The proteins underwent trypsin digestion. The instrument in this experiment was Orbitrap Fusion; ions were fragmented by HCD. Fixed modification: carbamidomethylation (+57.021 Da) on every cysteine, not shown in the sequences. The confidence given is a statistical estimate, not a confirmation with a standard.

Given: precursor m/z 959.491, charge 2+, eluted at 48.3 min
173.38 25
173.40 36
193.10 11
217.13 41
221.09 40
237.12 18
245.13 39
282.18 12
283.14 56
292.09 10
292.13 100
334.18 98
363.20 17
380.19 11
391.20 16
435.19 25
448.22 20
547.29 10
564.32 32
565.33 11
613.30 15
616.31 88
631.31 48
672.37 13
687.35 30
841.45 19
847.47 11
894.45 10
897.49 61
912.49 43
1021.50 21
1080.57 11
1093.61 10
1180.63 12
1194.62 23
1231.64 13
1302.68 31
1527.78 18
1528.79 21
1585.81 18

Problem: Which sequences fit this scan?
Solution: GYAVPSYSPVPLAPANPFA
Reliability: 99%

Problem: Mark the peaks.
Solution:
| m/z | ion |
|---|---|
| 193.10 | a2 |
| 217.13 | int. PF-CO |
| 221.09 | b2 |
| 237.12 | y2 |
| 245.13 | int. PF |
| 282.18 | int. PLA |
| 283.14 | int. PAN |
| 292.13 | b3 |
| 334.18 | y3 |
| 363.20 | a4 |
| 380.19 | int. PANP |
| 391.20 | b4 |
| 435.19 | int. PSYS |
| 448.22 | y4 |
| 564.32 | int. PLAPAN |
| 616.31 | y6 |
| 631.31 | int. PSYSPV |
| 687.35 | y7 |
| 897.49 | y9 |
| 1021.50 | b10 |
| 1093.61 | y11 |
| 1180.63 | y12 |
| 1231.64 | b12 |
| 1302.68 | b13 |
| 1527.78 | y15 |
| 1528.79 | y15 isotope |